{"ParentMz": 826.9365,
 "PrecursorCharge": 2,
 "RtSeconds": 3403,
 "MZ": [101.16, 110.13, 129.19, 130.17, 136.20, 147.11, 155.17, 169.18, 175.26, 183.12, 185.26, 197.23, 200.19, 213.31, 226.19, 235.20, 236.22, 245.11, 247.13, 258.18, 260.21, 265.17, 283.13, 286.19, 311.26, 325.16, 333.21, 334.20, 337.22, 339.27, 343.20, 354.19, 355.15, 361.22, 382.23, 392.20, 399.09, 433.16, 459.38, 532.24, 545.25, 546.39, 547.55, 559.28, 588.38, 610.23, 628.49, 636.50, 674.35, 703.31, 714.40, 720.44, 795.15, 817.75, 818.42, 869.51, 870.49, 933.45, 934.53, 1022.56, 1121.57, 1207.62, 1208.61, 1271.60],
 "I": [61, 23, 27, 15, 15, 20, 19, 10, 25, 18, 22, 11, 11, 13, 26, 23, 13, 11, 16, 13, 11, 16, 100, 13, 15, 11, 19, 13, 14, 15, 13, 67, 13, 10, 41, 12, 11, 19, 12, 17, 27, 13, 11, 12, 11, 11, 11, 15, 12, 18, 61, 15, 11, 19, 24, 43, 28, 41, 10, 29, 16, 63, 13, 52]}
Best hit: GPQVPAGLPM[Oxidation]TEAQLK (0.99)
Matched intensity: 35%; Bonds covered: 8 of 15; Measured neutral mass: 1651.858 Da; Order not shown by the fragments: G1-P2, P5-L8, P9-T11, A13-Q14
Fragment matches: 129.19 -> y1-18 | 147.11 -> y1 | 155.17 -> b2 | 260.21 -> y2 | 265.17 -> b3-18 | 283.13 -> b3 | 354.19 -> a4 | 382.23 -> b4 | 459.38 -> y4 | 532.24 -> b6-18 | 588.38 -> y5 | 636.50 -> y12^2 | 703.31 -> b8-17 | 720.44 -> b8 | 933.45 -> y8 | 934.53 -> y8 M+1 | 1271.60 -> y12

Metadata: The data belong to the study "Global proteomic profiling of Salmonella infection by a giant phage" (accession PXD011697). The biological material was derived from Salmonella phage SPN3US. The sample: material: cells; medium: M9CA medium with glucose. For digestion, trypsin was used. MS instrument: Orbitrap Fusion Lumos. MS2 resolution: low (0.5 m/z tolerance).